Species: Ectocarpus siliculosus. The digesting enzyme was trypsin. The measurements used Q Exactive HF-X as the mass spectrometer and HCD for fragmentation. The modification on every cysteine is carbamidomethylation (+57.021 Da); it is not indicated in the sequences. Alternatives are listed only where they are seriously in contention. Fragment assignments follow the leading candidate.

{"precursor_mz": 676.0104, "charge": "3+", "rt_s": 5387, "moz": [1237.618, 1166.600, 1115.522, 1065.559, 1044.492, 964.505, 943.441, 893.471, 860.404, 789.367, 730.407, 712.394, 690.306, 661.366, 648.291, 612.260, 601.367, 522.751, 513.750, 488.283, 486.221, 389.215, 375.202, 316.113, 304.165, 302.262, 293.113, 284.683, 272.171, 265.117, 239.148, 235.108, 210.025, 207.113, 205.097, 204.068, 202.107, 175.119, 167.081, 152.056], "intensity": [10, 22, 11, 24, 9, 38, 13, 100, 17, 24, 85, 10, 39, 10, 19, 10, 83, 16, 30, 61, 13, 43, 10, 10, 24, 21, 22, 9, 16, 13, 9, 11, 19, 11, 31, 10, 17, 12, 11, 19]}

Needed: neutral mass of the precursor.
Using (m/z − 1.00728) × 3, the mass is 2025.009 Da.

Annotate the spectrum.
389.215 = y3+ +RVD; 488.283 = y4+ +V; 601.367 = y5+ +I; 730.407 = y6+ +E; 893.471 = y7+ +Y; 964.505 = y8+ +A; 1065.559 = y9+ +T; 1166.600 = y10+ +T; 1237.618 = y11+ +A; 205.097 = b2+ +FG; 304.165 = b3+ +V; 375.202 = b4+ +A; 690.306 = b7+ +AED; 789.367 = b8+ +V; 860.404 = b9+ +A; 712.394 = y6-H2O+; 943.441 = b10-H2O+; 1044.492 = b11-H2O+; 1115.522 = b12-H2O+; 207.113 = internal-AY-CO; 235.108 = internal-AY; 265.117 = internal-YE-CO; 293.113 = internal-YE; 316.113 = internal-AED

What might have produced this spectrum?
1) FGVAAEDVATTAYEIVRVD: 0.99

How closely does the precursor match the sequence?
Calculated m/z 676.0091 implies an error of +1.9 ppm.

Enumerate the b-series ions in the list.
b2, b3, b4, b7, b8 and b9.

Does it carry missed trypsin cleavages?
No cut occurred after R17, so the count is 1.

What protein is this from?
Superoxide dismutase (Esi_0056_0049, D8LPY1), residues 287 to 305.